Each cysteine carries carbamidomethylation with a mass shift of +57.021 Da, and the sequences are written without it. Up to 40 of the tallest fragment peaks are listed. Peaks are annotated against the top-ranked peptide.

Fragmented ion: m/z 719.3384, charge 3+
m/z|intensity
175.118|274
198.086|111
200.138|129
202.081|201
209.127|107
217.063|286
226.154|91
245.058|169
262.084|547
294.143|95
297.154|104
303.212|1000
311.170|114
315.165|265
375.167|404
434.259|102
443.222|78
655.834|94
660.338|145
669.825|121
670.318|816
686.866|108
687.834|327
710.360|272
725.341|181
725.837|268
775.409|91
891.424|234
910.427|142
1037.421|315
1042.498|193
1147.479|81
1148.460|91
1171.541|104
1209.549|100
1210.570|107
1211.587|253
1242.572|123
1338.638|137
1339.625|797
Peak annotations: [(175.118, "y1 +R"), (303.212, "y2 +K"), (660.338, "y5 +NQN[Deamidated]"), (1042.498, "y9"), (1242.572, "y11 +AE"), (1339.625, "y12 +P"), (670.318, "y12^2"), (891.424, "y16^2"), (262.084, "b2 +M[Oxidation]N"), (375.167, "b3 +L"), (1171.541, "b11"), (725.341, "y13-H2O^2"), (725.837, "y13-NH3^2"), (198.086, "b2-CH4SO"), (245.058, "b2-NH3"), (311.170, "b3-CH4SO"), (202.081, "int SN"), (297.154, "int QPA"), (315.165, "int NLS"), (443.222, "int SNLQ")]
Best match: M[Oxidation]NLSNLQPAEGSTHNQN[Deamidated]KR
Probability: 0.95
Close rivals: -
Mods: oxidation on M1 and deamidation on N17
Calculated monoisotopic mass: 2155.0076 Da
Backbone bonds with an ion: 9 of 18
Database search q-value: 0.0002
Species: Flavobacterium johnsoniae
Measured neutral mass: 2154.993 Da
Order taken from the database: M1-N2, S4-Q7, A9-E10, S12-H14, N15-N17

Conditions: Taxonomy: Flavobacterium johnsoniae UW101. Sample conditions: strain: UW101; material: soluble fraction; extract: SDS-PAGE gel bands, trypsin digest. The peptides come from proteins digested with trypsin. The instrument in this experiment was Orbitrap Fusion Lumos.